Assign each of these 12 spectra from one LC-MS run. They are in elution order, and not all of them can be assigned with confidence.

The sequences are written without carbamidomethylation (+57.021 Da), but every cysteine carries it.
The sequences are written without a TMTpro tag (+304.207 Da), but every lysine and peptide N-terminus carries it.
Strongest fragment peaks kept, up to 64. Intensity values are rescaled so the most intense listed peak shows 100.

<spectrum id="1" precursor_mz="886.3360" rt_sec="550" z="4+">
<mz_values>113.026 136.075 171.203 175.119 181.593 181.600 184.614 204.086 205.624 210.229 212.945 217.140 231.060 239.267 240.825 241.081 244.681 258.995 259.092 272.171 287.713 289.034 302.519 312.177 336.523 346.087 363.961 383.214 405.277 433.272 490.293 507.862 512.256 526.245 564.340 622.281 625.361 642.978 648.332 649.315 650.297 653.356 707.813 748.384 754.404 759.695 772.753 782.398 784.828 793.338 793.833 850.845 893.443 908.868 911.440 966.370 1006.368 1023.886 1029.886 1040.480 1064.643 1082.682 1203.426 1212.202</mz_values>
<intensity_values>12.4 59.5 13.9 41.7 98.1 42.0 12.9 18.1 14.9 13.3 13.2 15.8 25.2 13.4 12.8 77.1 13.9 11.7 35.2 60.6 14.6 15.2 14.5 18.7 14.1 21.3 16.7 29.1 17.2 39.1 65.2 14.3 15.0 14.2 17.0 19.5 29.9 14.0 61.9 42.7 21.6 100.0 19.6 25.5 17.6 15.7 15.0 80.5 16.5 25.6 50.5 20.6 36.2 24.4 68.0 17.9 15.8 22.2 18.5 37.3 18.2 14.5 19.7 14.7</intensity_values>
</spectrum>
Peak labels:
175.12,y1
312.18,y2
383.21,y3
648.33,y5
433.27,b1
490.29,b2
653.36,b3
782.40,b4
911.44,b5
1040.48,b6
793.34,y14-H3PO4(2+)
850.85,y15-H3PO4(2+)
405.28,a1
625.36,a3
754.40,a4
231.06,int DD
241.08,int EE-H2O
259.09,int EE
346.09,int DDD
136.08,immonium Y
Shortlist:
- QGYEEEEDDDDDDGDDDS[+79.9663]TEHVHQAHR - 0.70
- QGYEEEEDDDDDDGDDDST[+79.9663]EHVHQAHR - 0.20
The site of the modification is ambiguous.
Source protein: Histidine-rich calcium-binding protein (Hrc, Q9WVE4); Organism: Mus musculus

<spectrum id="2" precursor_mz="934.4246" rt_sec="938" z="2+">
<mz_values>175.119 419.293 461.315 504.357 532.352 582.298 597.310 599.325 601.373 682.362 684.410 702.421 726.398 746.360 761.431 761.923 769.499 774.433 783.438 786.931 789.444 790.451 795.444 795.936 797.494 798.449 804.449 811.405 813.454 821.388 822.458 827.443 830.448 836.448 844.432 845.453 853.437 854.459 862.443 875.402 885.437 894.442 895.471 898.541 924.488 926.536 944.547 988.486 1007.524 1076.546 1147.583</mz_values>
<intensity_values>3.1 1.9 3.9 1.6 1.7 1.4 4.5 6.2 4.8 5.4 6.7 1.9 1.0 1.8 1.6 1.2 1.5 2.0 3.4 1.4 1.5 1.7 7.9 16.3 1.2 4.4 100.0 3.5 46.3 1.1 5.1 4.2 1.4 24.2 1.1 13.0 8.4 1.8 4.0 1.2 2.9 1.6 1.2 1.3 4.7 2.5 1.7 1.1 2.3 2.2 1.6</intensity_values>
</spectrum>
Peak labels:
175.12,y1
599.33,y5
746.36,y6
875.40,y7
988.49,y8
461.32,b1
532.35,b2
582.30,y5-NH3
682.36,y6-CH4SO
811.41,y7-CH4SO
924.49,y8-CH4SO
601.37,b3-H3PO4
895.47,b5-H3PO4
504.36,a2
885.44,p-H3PO4(2+)
Shortlist:
- RAS[+79.9663]T[+79.9663]IEM[+15.9949]PQQAR - 0.90
Modified residues: phosphorylation on S3, phosphorylation on T4 and oxidation on M7; Calculated mass: 1866.8385 Da; Precursor error: -2.1 ppm; Cleavages seen: 7 of 11; Source protein: Phospholamban (Pln, P61014); Organism: Mus musculus; Residues whose order the peaks leave open: S3-T4, P8-A11

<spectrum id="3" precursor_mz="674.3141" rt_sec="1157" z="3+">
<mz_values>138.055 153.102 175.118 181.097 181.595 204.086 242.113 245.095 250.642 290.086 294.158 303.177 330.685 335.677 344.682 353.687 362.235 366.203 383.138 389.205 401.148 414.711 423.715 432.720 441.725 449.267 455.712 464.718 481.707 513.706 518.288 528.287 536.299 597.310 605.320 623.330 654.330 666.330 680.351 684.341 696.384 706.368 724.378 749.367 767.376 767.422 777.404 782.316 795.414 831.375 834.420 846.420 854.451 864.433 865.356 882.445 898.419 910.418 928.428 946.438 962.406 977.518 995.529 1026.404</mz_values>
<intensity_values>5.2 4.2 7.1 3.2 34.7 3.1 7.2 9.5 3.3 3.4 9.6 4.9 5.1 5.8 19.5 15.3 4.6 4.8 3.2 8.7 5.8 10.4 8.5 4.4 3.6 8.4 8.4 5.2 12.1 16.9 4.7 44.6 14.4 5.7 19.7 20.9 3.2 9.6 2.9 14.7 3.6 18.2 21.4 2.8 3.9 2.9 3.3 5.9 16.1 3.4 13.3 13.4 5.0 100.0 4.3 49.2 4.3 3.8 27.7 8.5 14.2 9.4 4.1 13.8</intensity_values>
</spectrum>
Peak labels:
175.12,y1
303.18,y2
528.29,y4
782.32,y6
1026.40,y8
513.71,y8(2+)
362.24,b1
449.27,b2
536.30,b3
623.33,b4
724.38,b5
795.41,b6
882.45,b7
995.53,b8
597.31,y5-H3PO4
684.34,y6-H3PO4
831.38,y7-H3PO4
865.36,y7-CH4SO
928.43,y8-H3PO4
962.41,y8-CH4SO
464.72,y8-H3PO4(2+)
481.71,y8-CH4SO(2+)
518.29,b3-H2O
605.32,b4-H2O
706.37,b5-H2O
777.40,b6-H2O
864.43,b7-H2O
977.52,b8-H2O
696.38,a5
767.42,a6
854.45,a7
245.10,int PM[+15.9949]
Shortlist:
- GSSSTASLPM[+15.9949]SS[+79.9663]PQQR - 0.95
Modified residues: oxidation on M10 and phosphorylation on S12; Calculated mass: 2019.9257 Da; Precursor error: -2.6 ppm; Cleavages seen: 12 of 15; Source protein: Popeye domain-containing protein 1 (Popdc1, Q9ES83); Organism: Mus musculus; Residues whose order the peaks leave open: P9-M10, S11-S12, P13-Q14

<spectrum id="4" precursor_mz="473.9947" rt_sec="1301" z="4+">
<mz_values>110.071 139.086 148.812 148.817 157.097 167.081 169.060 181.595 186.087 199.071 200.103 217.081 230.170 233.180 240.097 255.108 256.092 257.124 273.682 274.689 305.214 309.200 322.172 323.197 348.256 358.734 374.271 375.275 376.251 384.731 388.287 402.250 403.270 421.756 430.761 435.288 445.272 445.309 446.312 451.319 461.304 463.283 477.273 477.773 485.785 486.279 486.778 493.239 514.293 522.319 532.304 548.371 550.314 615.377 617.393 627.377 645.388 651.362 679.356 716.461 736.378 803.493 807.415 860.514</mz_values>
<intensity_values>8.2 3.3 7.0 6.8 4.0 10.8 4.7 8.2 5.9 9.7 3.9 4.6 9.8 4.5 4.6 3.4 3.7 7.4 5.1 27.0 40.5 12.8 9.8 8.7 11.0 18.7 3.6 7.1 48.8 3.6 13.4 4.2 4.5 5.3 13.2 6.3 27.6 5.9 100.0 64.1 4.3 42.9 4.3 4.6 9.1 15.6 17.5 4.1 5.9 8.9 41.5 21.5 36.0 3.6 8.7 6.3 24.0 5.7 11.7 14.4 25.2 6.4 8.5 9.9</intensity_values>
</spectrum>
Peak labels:
451.32,y1
548.37,y2
274.69,y2(2+)
376.25,b1
463.28,b2
550.31,b3
679.36,b4
736.38,b5
807.42,b6
617.39,y3-H3PO4
309.20,y3-H3PO4(2+)
716.46,y4-H3PO4
358.73,y4-H3PO4(2+)
803.49,y5-H3PO4
402.25,y5-H3PO4(2+)
860.51,y6-H3PO4
430.76,y6-H3PO4(2+)
445.27,b2-H2O
532.30,b3-H2O
348.26,a1
435.29,a2
522.32,a3
651.36,a4
186.09,int QG
199.07,int SE-H2O
200.10,int AQ
217.08,int SE
257.12,int GAQ
305.21,whole tag
Shortlist:
- ASSEGAQGSVS[+79.9663]PK - 0.99
Modified residues: phosphorylation on S11; Calculated mass: 1891.9538 Da; Precursor error: -2.1 ppm; Cleavages seen: 8 of 12; Source protein: LIM domain-binding protein 3 (Ldb3, Q9JKS4); Organism: Mus musculus; Residues whose order the peaks leave open: Q7-S11

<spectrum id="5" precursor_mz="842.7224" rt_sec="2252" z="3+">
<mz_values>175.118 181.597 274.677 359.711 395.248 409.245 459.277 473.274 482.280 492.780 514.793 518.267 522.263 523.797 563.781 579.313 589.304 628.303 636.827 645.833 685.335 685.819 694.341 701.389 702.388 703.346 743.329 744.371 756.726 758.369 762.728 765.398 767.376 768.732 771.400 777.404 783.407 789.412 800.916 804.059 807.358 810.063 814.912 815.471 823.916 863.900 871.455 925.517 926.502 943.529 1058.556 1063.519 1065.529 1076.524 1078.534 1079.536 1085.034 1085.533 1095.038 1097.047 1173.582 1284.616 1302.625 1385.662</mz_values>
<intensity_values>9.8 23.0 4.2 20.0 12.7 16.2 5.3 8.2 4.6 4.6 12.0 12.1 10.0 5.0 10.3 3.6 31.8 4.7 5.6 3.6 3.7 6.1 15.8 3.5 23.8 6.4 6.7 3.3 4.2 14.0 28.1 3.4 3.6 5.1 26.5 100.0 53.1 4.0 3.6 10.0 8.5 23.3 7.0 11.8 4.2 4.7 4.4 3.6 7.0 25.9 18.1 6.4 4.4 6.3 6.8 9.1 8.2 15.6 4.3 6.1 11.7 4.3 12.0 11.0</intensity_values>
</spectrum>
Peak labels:
175.12,y1
518.27,y5
589.30,y6
702.39,y7
815.47,y8
943.53,y9
1058.56,y10
1173.58,y11
1302.63,y12
274.68,b2(2+)
522.26,b6(2+)
925.52,y9-H2O
926.50,y9-NH3
1284.62,y12-H2O
1385.66,y13-H3PO4
359.71,b4-H3PO4(2+)
409.25,b5-H3PO4(2+)
473.27,b6-H3PO4(2+)
563.78,b7-H3PO4(2+)
628.30,b8-H3PO4(2+)
685.82,b9-H3PO4(2+)
743.33,b10-H3PO4(2+)
807.36,b11-H3PO4(2+)
863.90,b12-H3PO4(2+)
810.06,p-H3PO4(3+)
Shortlist:
- SRTS[+79.9663]VQT[+79.9663]EDDQLIAGQSAR - 0.80
- SRT[+79.9663]SVQT[+79.9663]EDDQLIAGQSAR - 0.15
The site of the modification is ambiguous.

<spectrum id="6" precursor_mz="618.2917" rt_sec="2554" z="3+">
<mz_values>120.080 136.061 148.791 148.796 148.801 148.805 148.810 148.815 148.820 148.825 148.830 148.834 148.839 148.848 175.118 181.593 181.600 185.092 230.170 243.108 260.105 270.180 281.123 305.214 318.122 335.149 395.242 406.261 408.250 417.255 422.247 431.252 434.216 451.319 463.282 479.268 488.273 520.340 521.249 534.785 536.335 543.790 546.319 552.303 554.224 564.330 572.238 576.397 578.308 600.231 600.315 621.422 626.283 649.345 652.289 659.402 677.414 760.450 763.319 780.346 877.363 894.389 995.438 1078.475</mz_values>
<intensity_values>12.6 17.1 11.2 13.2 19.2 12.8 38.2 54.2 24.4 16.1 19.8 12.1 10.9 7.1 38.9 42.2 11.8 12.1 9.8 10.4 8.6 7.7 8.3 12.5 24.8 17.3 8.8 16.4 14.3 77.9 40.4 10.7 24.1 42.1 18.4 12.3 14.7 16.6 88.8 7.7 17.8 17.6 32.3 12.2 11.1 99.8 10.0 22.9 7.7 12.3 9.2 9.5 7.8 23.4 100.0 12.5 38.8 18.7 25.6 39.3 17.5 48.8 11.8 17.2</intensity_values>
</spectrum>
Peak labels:
175.12,y1
335.15,y2
434.22,y3
521.25,y4
652.29,y5
780.35,y6
894.39,y7
995.44,y8
406.26,b1
463.28,b2
564.33,b3
677.41,b4
318.12,y2-NH3
763.32,y6-NH3
877.36,y7-NH3
1078.48,y9-H3PO4
546.32,b3-H2O
659.40,b4-H2O
760.45,b5-H3PO4
536.34,a3
243.11,int NQ
260.11,int QM
305.21,whole tag
Shortlist:
- TGTLT[+79.9663]TNQMSVCR - 0.90
- TGTLTT[+79.9663]NQMSVCR - 0.05
The site of the modification is ambiguous.
Modified residues: phosphorylation on T5; Calculated mass: 1851.8545 Da; Precursor error: -0.6 ppm; Cleavages seen: 12 of 12; Residues whose order the peaks leave open: none

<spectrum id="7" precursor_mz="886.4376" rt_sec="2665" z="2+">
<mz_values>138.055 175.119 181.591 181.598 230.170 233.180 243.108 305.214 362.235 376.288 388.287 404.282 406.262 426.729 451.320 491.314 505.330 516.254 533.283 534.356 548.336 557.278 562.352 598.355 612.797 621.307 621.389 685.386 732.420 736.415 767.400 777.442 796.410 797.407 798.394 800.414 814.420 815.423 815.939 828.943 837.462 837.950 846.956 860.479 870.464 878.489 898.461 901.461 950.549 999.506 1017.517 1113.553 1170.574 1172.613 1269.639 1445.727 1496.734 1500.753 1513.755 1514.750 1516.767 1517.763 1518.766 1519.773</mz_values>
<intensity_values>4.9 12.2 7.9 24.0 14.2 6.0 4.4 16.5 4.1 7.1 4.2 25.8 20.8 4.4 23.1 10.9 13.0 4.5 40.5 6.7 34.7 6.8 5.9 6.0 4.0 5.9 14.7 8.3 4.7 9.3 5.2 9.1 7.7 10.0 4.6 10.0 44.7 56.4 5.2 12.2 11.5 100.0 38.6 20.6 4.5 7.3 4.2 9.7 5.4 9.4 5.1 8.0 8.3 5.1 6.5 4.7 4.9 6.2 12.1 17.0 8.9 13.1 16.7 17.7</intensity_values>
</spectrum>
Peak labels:
175.12,y1
533.28,y5
814.42,y8
406.26,b1
505.33,b2
562.35,b3
777.44,b5
516.25,y5-NH3
796.41,y8-H2O
860.48,b6-H3PO4
534.36,a3
305.21,whole tag
Shortlist:
- TVGTNT[+79.9663]PPSPGFGR - 0.75
- TVGTNTPPS[+79.9663]PGFGR - 0.20
The site of the modification is ambiguous.
Source protein: Tensin-1 (Tns1, E9Q0S6); Organism: Mus musculus

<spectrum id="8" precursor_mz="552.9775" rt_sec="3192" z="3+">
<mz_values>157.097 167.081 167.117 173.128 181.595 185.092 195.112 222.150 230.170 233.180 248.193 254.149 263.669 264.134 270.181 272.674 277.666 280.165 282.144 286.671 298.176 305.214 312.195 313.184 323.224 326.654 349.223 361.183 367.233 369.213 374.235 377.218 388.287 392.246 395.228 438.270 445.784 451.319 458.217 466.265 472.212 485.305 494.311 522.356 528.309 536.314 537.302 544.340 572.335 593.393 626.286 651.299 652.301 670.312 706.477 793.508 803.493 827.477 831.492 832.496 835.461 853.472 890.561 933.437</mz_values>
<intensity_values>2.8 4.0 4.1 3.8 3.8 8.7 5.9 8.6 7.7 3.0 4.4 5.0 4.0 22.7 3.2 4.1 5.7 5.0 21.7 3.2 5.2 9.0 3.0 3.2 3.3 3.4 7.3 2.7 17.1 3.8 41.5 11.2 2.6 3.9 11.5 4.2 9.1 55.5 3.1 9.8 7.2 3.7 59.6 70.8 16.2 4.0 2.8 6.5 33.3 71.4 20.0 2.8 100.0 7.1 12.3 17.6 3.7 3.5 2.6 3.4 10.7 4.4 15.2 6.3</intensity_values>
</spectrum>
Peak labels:
451.32,y1
522.36,y2
593.39,y3
706.48,y4
793.51,y5
890.56,y6
445.78,y6(2+)
494.31,y7(2+)
472.21,b1
670.31,b3
485.31,y7-H2O(2+)
572.34,b3-H3PO4
652.30,b3-H2O
853.47,b6-H3PO4
933.44,b6-H2O
157.10,int PS-CO
167.08,int PS-H2O
167.12,int PP-CO
185.09,int PS
195.11,int PP
264.13,int PPS-H2O
280.17,int PSI-H2O
282.14,int PPS
298.18,int PSI
369.21,int PSIA
395.23,int PPSI
466.27,int PPSIA
537.30,int PPSIAA
305.21,whole tag
Shortlist:
- S[+79.9663]PTPPSIAAK - 0.99
Modified residues: phosphorylation on S1; Calculated mass: 1655.9145 Da; Precursor error: -2.3 ppm; Cleavages seen: 8 of 9; Source protein: Titin (Ttn, A2ASS6); Organism: Mus musculus; Residues whose order the peaks leave open: P2-T3

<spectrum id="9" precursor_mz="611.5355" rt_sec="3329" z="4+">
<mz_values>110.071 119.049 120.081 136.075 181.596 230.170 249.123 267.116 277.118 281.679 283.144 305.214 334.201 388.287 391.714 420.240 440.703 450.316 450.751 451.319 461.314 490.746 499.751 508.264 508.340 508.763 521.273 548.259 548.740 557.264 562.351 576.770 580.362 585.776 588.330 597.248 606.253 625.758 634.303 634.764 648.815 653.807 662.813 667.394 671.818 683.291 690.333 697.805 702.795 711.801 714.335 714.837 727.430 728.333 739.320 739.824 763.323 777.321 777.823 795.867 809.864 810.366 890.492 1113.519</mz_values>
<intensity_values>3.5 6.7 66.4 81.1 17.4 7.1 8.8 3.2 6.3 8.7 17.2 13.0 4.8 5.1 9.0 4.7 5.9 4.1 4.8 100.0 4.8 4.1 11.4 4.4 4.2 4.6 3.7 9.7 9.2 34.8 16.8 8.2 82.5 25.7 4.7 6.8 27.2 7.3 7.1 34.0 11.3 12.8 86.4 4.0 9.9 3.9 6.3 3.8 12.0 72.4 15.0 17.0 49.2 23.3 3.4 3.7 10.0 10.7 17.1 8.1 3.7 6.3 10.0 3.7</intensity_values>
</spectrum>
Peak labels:
451.32,y1
580.36,y2
727.43,y3
890.49,y4
461.31,b1
440.70,b4(2+)
548.74,b6(2+)
606.25,b7(2+)
634.76,b8(2+)
683.29,b9(2+)
711.80,b10(2+)
777.32,b11(2+)
562.35,y2-H2O
281.68,y2-H2O(2+)
667.39,b3-H3PO4
334.20,b3-H3PO4(2+)
391.71,b4-H3PO4(2+)
499.75,b6-H3PO4(2+)
1113.52,b7-H3PO4
557.26,b7-H3PO4(2+)
597.25,b7-H2O(2+)
585.78,b8-H3PO4(2+)
625.76,b8-H2O(2+)
634.30,b9-H3PO4(2+)
662.81,b10-H3PO4(2+)
702.80,b10-H2O(2+)
728.33,b11-H3PO4(2+)
809.86,b12-H3PO4(2+)
249.12,int FE-CO
277.12,int FE
110.07,immonium H
120.08,immonium F
136.08,immonium Y
305.21,whole tag
777.82,b11(2+) M+1
810.37,b12-H3PO4(2+) M+1
Shortlist:
- RHS[+79.9663]DTDDGPGMYFEK - 0.99
Modified residues: phosphorylation on S3; Calculated mass: 2442.1172 Da; Precursor error: -1.8 ppm; Cleavages seen: 11 of 14; Source protein: Cardiomyopathy-associated protein 5 (Cmya5, Q70KF4); Organism: Mus musculus; Residues whose order the peaks leave open: H2-D4, T5-D6

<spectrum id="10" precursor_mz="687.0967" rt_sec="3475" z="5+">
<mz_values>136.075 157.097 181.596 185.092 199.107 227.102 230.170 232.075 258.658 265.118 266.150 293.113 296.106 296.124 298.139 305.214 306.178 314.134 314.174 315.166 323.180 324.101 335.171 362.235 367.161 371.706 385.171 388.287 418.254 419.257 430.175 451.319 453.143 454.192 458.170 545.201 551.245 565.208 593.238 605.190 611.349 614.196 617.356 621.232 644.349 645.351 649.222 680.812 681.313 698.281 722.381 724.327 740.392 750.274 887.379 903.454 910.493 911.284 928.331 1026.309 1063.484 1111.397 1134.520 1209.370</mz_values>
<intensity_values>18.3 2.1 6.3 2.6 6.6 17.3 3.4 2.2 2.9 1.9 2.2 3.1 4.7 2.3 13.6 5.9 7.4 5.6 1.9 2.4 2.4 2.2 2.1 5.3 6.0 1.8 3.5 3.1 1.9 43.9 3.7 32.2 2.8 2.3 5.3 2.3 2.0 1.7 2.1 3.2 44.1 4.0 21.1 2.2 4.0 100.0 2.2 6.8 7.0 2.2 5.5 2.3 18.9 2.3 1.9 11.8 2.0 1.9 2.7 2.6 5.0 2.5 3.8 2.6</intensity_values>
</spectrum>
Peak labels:
451.32,y1
611.35,y2
306.18,y2(2+)
740.39,y3
903.45,y4
1063.48,y5
1134.52,y6
680.81,y8(2+)
724.33,y9(2+)
362.24,b1
419.26,b2
645.35,b4
910.49,b7
722.38,y3-H2O
617.36,a4
157.10,int SP-CO
185.09,int SP
199.11,int PE-CO
227.10,int PE
232.08,int AC
265.12,int YE-CO
266.15,int PPA
293.11,int YE
296.11,int CY-CO
296.12,int SPE-H2O
298.14,int PEA
314.13,int SPE
315.17,int NSL
324.10,int CY
385.17,int SPEA
453.14,int CYE
458.17,int PEAC
621.23,int PEACY
649.22,int PPAS[+79.9663]SE
750.27,int PEACYE
136.08,immonium Y
305.21,whole tag
681.31,y8(2+) M+1
Shortlist:
- GGPEPPAS[+79.9663]SEM[+15.9949]DDNSLSPEACYECK - 0.40
- GGPEPPASS[+79.9663]EM[+15.9949]DDNSLSPEACYECK - 0.30
- GGPEPPASSEM[+15.9949]DDNS[+79.9663]LSPEACYECK - 0.20
- GGPEPPASSEM[+15.9949]DDNSLS[+79.9663]PEACYECK - 0.05
The site of the modification is ambiguous.
Source protein: Fibrillin-1 (Fbn1, Q61554); Organism: Mus musculus

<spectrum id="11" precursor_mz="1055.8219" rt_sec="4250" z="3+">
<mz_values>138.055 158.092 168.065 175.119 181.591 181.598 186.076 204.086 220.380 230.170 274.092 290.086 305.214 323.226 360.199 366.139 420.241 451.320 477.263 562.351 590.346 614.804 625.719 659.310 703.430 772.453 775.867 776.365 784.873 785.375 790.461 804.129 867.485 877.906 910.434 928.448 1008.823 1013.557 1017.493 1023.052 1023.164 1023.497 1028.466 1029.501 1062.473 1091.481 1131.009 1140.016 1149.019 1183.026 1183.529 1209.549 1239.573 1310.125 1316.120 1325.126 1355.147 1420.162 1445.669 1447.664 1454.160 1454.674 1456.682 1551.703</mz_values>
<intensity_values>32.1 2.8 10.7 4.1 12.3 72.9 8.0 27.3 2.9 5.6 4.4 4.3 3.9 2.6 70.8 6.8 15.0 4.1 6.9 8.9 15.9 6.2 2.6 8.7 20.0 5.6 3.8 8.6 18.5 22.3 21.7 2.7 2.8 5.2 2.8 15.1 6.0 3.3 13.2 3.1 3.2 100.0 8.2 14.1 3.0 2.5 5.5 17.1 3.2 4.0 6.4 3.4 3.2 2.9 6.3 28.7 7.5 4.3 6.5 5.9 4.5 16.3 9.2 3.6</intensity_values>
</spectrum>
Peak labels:
175.12,y1
360.20,y4
659.31,y7
928.45,y10
614.80,y13(2+)
784.87,y17(2+)
877.91,y19(2+)
420.24,b1
477.26,b2
590.35,b3
703.43,b4
790.46,b5
158.09,y1-NH3
910.43,y10-H2O
1551.70,y17-NH3
775.87,y17-H2O(2+)
776.37,y17-NH3(2+)
1062.47,y22-H3PO4(2+)
1183.03,y25-H3PO4(2+)
1239.57,y26-H3PO4(2+)
772.45,b5-H2O
1013.56,b8-H3PO4
562.35,a3
1023.16,p-H3PO4(3+)
305.21,whole tag
785.38,y17(2+) M+1
1183.53,y25-H3PO4(2+) M+1
Shortlist:
- DGLLSPGS[+79.9663]WNGEPGGEGSRPATPSDGAGR - 0.95
Modified residues: phosphorylation on S8; Calculated mass: 3164.4485 Da; Precursor error: -1.5 ppm; Cleavages seen: 12 of 28; Source protein: Junctophilin-2 (Jph2, Q9ET78); Organism: Mus musculus; Residues whose order the peaks leave open: P6-N10, G11-E12, P13-E16, G17-R19, P20-T22, P23-D25, G26-G28

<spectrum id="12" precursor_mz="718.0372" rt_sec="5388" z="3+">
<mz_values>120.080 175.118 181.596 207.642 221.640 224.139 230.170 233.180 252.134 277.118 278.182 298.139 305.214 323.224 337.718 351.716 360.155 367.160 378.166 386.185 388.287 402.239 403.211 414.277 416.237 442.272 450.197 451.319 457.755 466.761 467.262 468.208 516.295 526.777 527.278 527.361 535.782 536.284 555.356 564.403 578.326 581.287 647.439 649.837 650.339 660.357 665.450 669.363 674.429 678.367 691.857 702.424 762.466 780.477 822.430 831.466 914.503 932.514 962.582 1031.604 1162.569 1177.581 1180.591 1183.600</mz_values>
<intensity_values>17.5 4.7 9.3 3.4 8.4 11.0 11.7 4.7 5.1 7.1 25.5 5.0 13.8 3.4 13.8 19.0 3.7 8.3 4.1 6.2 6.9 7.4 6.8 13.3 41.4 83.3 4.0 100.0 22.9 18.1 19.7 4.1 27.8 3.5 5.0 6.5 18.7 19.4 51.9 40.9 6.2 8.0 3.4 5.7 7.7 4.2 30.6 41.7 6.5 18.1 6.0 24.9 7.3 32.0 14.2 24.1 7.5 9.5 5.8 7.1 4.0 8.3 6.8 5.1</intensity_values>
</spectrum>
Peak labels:
451.32,y1
564.40,y2
665.45,y3
780.48,y4
442.27,b1
221.64,b1(2+)
555.36,b2
278.18,b2(2+)
702.42,b3
351.72,b3(2+)
831.47,b4
416.24,b4(2+)
932.51,b5
466.76,b5(2+)
647.44,y3-H2O
762.47,y4-H2O
962.58,y6-H3PO4
914.50,b5-H2O
457.76,b5-H2O(2+)
581.29,b7-H3PO4(2+)
414.28,a1
527.36,a2
674.43,a3
277.12,int FE
360.16,int FET-H2O
378.17,int FET
120.08,immonium F
305.21,whole tag
467.26,b5(2+) M+1
Shortlist:
- HLFETCS[+79.9663]LDTLK - 0.98
Modified residues: phosphorylation on S7; Calculated mass: 2151.0932 Da; Precursor error: -1.6 ppm; Cleavages seen: 9 of 11; Source protein: Xin actin-binding repeat-containing protein 1 (Xirp1, O70373); Organism: Mus musculus; Residues whose order the peaks leave open: C6-L8

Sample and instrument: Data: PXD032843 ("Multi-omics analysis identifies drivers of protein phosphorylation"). Sampled organism(s): Mus musculus. Experimental condition: strain: Collaborative Cross strains (mixed in multiplex); material: heart; treatment: fasted 6 hours; extract: Fe-NTA phosphopeptide enrichment; multiplexed samples: male and female mice of 58 Collaborative Cross strains plus pooled reference. Enzyme: trypsin. Frag. method: HCD.